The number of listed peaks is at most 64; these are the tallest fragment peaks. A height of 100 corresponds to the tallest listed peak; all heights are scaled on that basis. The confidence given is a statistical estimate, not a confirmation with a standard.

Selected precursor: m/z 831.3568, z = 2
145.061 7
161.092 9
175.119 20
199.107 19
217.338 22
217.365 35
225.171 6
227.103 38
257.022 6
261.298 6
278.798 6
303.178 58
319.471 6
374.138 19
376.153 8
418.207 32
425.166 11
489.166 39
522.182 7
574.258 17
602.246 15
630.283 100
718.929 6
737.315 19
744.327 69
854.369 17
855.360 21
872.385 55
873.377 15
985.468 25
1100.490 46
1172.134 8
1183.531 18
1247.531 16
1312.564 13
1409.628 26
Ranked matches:
1. TSPEM[+15.9949]DIQNPDDGAR [very strong, 99%]
Modifications: oxidation on M5 | Molecular formula: C65H104N20O29S | Error: -0.5 ppm | Matched intensity: 80% | Backbone bonds with an ion: 10 of 14 | Protein: Proliferation marker protein Ki-67 (MKI67, P46013) | Neutral mass: 1660.699 Da
What each peak is:
161.092  a2+
175.119  y1+
199.107  int. PE-CO
227.103  int. PE
303.178  y3+
374.138  int. PEM[+15.9949]
376.153  int. M[+15.9949]DI
418.207  y4+
489.166  int. PEM[+15.9949]D
602.246  int. PEM[+15.9949]DI
630.283  y6+
737.315  y13++
744.327  y7+
854.369  y8-H2O+
855.360  y8-NH3+
872.385  y8+
985.468  y9+
1100.490  y10+
1183.531  y11-CH4SO+
1247.531  y11+
1409.628  y13-CH4SO+

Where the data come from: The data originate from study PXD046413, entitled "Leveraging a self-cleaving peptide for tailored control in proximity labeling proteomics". This one is from Homo sapiens. The digestion used trypsin. The measurements were made on Q Exactive HF. Charge deconvolution was applied to those fragments whose charge was readable.